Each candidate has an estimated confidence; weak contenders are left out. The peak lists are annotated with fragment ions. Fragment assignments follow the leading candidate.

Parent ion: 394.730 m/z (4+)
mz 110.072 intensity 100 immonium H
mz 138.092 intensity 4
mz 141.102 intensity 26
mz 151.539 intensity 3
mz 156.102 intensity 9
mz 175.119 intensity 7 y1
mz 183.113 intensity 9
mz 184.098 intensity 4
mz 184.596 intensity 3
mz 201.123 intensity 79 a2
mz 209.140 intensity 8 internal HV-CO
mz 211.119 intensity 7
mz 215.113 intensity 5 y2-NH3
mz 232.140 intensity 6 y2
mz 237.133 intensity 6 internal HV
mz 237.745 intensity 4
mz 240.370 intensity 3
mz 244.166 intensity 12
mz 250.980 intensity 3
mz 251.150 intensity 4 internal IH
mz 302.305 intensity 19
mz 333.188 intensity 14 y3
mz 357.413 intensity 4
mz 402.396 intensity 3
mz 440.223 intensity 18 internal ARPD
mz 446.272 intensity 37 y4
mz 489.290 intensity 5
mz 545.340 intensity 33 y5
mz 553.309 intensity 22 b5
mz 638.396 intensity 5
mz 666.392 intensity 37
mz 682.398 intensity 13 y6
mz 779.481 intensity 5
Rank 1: DLARPDLIHVLTGR, 0.99
Theoretical neutral mass: 1574.8893 Da | Explained intensity: 68% | Cleavages seen: 7 of 13 | Measured neutral mass: 1574.891 Da | Order not shown by the fragments: D1-P5, D6-I8

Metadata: Species in the dataset: Hordeum vulgare and Rhizopus arrhizus. Brewer's spent grain, a brewing side stream, was fermented in solid state with the edible fungus Rhizopus oryzae to make a protein-rich extract for food use. Proteomics characterised the protein composition of raw and fermented spent grain and of protein extracts made from fermented and non-fermented grain, including different fermentation times. Proteins were proteolysed with trypsin. Instrument = Q Exactive HF; fragmentation = HCD.